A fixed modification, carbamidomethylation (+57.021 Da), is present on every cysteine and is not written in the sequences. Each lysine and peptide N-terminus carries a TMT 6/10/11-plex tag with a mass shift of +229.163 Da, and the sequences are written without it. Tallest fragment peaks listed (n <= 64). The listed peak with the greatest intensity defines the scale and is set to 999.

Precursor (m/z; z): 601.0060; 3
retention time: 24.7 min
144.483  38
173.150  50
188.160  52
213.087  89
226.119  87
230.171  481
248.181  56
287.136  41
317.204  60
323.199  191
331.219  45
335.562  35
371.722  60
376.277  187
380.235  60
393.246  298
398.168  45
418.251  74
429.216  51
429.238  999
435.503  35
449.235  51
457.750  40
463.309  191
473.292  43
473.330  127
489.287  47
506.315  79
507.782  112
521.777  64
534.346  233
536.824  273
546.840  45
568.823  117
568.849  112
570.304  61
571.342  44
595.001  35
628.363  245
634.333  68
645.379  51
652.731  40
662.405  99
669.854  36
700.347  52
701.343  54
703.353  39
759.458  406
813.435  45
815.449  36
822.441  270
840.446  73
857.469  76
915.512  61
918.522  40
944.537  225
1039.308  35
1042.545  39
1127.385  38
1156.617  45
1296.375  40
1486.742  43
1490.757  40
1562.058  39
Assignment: STARPN(+0.98)GQPQASK - secure
Modifications: deamidation on N6
Mass error: +3.7 ppm
Intensity explained: 64%
Cleavages seen: 12 of 12
Taxon: Mus musculus
Labelled peaks: {"213.087": "int. PN(+0.98)", "226.119": "int. QP", "230.171": "whole tag", "287.136": "int. QAS", "317.204": "b1", "323.199": "b4++", "371.722": "b5++", "376.277": "y1", "380.235": "y5++", "398.168": "int. PN(+0.98)GQ", "418.251": "b2", "429.238": "b6++", "449.235": "b7-NH3++", "457.750": "b7++", "463.309": "y2", "489.287": "b3", "521.777": "b8++", "534.346": "y3", "570.304": "b9++", "595.001": "p-H2O+++", "628.363": "b4-NH3", "634.333": "b10++", "662.405": "y4", "669.854": "b11++", "759.458": "y5", "840.446": "b6-NH3", "857.469": "b6", "944.537": "y7", "1042.545": "b8", "1156.617": "y9"}

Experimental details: Derived from Mus musculus. Experimental condition: material: spinal cord, Triton X-100 insoluble fraction; extract: 0.5% Triton X-100 insoluble fraction. enzyme=trypsin. Mass spectrometer: Orbitrap Fusion Lumos.